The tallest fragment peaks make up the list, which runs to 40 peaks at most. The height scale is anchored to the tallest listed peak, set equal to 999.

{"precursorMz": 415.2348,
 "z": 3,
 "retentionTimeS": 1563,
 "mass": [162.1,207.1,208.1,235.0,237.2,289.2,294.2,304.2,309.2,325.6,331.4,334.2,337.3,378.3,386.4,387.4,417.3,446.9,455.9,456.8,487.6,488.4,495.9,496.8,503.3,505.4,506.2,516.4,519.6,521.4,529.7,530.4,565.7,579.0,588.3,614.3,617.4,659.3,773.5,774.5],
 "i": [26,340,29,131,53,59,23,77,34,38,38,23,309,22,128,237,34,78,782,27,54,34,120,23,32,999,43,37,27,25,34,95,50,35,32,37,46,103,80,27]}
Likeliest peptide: SFVHGVTVKNR
Confidence: 0.99
Modifications: none | Formula: C55H90N18O15 | Theoretical neutral mass: 1242.6833 Da | Mass error: -0.6 ppm | Matched intensity: 75% | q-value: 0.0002 | Neutral mass: 1242.683 Da | Order not fixed by the main ion series: G5-V6, N10-R11
Fragment ions: y2 +NR (289.2); y3 +K (417.3); y4 +V (516.4); y5 +T (617.4); y5 2+ (309.2); y7 +GV (773.5); y7 2+ (387.4); y8 2+ +H (455.9); y9 2+ +V (505.4); y9 3+ (337.3); y10 2+ +F (579.0); y10 3+ (386.4); b2 +SF (235.0); b3 +V (334.2); a2 (207.1); y7 isotope (774.5)

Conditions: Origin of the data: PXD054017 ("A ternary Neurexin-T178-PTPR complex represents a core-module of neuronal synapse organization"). Species listed for the study: Mus musculus and Rattus norvegicus. Sample details: material: brain membrane fraction; treatment: affinity purification with anti-GBRA1; method: Orbitrap Elite, CID top10. Digestion of the proteins employed trypsin. Fragments were measured at unit resolution, so match them within 0.5 m/z.